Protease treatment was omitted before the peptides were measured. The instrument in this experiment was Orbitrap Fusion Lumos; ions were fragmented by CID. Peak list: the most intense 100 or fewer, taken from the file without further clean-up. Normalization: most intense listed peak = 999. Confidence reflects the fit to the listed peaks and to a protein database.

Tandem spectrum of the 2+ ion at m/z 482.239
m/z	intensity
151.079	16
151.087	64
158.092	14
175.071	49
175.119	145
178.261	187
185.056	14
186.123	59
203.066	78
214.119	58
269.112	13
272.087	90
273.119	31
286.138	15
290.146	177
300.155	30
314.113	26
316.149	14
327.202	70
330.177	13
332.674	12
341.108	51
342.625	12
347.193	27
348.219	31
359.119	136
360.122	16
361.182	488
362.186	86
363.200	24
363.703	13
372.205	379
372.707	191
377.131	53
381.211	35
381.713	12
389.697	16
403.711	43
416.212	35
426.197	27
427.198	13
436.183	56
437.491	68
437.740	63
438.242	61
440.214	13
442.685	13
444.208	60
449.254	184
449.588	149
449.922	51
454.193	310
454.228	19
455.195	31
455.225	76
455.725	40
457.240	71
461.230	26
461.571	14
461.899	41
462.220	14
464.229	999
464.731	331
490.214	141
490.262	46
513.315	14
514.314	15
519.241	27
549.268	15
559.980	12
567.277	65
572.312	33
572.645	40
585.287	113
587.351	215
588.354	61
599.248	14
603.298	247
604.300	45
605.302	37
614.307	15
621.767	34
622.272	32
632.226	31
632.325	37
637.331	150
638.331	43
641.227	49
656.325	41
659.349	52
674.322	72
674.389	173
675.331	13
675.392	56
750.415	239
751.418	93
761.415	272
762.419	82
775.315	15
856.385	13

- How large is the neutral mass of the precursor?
  Multiplying (m/z − 1.00728) by 2 gives a neutral mass of 962.463 Da.

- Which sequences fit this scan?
  DSSSILADR
Confidence: 99%

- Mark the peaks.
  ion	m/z
y(3)	361.182
y(7)-H2O(2+)	372.205
y(7)	761.415
b(6)	603.298
y(5)	587.351
y(7)-H2O(2+)+i	372.707
y(2)	290.146
y(6)	674.389
y(1)	175.119
b(5)	490.214
b(4)-H2O	359.119
b(6)-H2O	585.287
b(3)-H2O	272.087
y(3)+i	362.186
y(7)+i	762.419
b(2)	203.066
y(4)-NH3	457.240
y(5)+i	588.354
y(6)+i	675.392
b(4)	377.131
a(2)	175.071
b(6)+i	604.300
b(7)-H2O	656.325
b(6)+2i	605.302
y(7)(2+)	381.211
y(8)-NH3(2+)	416.212
y(2)-NH3	273.119
int(LAD)	300.155
b(4)-H2O+i	360.122
y(1)-NH3	158.092
a(5)	462.220
b(2)-H2O	185.056
y(7)(2+)+i	381.713